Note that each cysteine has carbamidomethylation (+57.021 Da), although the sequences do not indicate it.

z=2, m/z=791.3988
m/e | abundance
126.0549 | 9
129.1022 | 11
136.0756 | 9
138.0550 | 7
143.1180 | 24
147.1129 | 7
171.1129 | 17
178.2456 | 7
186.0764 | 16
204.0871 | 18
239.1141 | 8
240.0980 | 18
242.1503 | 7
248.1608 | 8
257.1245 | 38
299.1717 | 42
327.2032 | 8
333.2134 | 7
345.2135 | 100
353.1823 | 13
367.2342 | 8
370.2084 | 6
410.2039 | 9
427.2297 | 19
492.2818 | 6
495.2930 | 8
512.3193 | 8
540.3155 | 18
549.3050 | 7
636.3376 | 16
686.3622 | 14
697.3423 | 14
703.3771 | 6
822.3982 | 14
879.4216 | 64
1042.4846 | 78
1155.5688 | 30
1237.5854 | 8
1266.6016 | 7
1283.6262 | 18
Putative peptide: GIQQLYGGESGFPTK
Certainty: near certain, 99%
Modified residues: none; Backbone bonds with an ion: 12 of 14; Organism: Homo sapiens; Residues the ladder does not order: G1-I2, G8-E9
Peak annotations: 147.1129 -> y1 | 248.1608 -> y2 | 345.2135 -> y3 | 492.2818 -> y4 | 549.3050 -> y5 | 636.3376 -> y6 | 822.3982 -> y8 | 879.4216 -> y9 | 1042.4846 -> y10 | 1155.5688 -> y11 | 1283.6262 -> y12 | 171.1129 -> b2 | 299.1717 -> b3 | 427.2297 -> b4 | 540.3155 -> b5 | 703.3771 -> b6 | 1237.5854 -> b12 | 129.1022 -> y1-H2O | 327.2032 -> y3-H2O | 1266.6016 -> y12-NH3 | 697.3423 -> y13-H2O 2+ | 410.2039 -> b4-NH3 | 143.1180 -> a2 | 512.3193 -> a5 | 242.1503 -> internal-IQ | 257.1245 -> internal-QQ | 370.2084 -> internal-IQQ | 136.0756 -> Imm-Y

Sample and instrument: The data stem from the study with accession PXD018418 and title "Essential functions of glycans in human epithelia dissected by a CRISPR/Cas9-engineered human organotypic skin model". Source organism: Homo sapiens. Human N/TERT-1 keratinocytes, used to build CRISPR/Cas9-engineered organotypic skin tissues, were profiled for O-GalNAc glycoproteome. Digests were desialylated, enriched by Jacalin lectin weak affinity chromatography and fractionated at high pH before ETD/HCD analysis. Sample details: run type: fraction series; strain: N/TERT-1 keratinocytes; material: cells; medium: Keratinocyte Serum-free Medium; extract: Jacalin LWAC O-GalNAc glycopeptide enrichment after neuraminidase; fraction: high pH fraction 3. Protein cleavage by trypsin. Instrument for these spectra: Orbitrap Fusion Lumos.